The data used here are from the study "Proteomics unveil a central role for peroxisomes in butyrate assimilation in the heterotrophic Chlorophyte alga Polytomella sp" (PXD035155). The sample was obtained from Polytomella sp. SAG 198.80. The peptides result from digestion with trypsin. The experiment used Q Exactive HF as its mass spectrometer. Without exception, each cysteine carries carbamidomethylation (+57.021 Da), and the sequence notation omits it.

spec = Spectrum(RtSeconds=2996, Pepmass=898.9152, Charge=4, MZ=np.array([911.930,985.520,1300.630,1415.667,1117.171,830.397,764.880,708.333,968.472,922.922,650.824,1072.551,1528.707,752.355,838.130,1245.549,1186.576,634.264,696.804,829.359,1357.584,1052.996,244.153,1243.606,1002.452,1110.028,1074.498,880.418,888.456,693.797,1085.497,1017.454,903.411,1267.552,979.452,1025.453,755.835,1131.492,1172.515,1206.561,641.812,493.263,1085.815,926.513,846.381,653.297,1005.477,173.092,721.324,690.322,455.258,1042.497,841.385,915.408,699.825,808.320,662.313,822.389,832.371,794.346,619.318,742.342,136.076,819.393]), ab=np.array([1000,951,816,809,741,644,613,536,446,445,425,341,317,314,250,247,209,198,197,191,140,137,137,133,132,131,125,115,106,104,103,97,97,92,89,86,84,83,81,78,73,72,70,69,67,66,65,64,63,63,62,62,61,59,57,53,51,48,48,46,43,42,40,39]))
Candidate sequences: {"TAAPPNQSLDYSENFLYMLDGGNSPNYRPNPK with a sodium ion in place of a proton (+21.982 Da); the site is not settled": "probable, 90%"}
Assigned peaks: y4 455.258, y7 888.456, y8 985.520, y8++ 493.263, y9 1072.551, y10 1186.576, y11 1243.606, y12 1300.630, y12++ 650.824, y13 1415.667, y13++ 708.333, y14++ 764.880, y15++ 830.397, y16++ 911.930, y17++ 968.472, y29+++ 1117.171, y29++++ 838.130, b2 173.092, b10 1017.454, b12 1267.552, y12-H2O++ 641.812, y13-NH3++ 699.825, y16-NH3++ 903.411, b7-H2O 662.313, immonium Y 136.076